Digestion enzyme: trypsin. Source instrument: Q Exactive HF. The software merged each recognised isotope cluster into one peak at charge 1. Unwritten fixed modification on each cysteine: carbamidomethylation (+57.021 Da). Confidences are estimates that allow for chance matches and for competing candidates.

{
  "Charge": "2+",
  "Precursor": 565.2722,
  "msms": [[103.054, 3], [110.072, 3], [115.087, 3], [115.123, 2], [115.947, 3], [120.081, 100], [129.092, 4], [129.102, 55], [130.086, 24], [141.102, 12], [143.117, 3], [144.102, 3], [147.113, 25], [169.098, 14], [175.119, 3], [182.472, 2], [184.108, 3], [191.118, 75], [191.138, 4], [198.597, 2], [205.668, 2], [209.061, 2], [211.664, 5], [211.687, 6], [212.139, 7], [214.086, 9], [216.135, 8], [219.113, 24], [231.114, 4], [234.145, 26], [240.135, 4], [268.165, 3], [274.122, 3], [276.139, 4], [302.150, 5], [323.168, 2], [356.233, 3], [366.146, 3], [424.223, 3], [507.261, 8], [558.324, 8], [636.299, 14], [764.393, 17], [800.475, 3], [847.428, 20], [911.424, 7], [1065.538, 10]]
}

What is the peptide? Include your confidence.
AFM[+15.9949]KECLSK 0.99

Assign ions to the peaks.
immonium F at 120.081; y1-H2O at 129.102; y1-NH3 at 130.086; y1 at 147.113; a2 at 191.118; y2-H2O at 216.135; b2 at 219.113; y2 at 234.145; int. CL at 274.122; int. M[+15.9949]K at 276.139; b3-CH4SO at 302.150; b3 at 366.146; y4 at 507.261; y5 at 636.299; y6 at 764.393; y7-CH4SO at 847.428; y7 at 911.424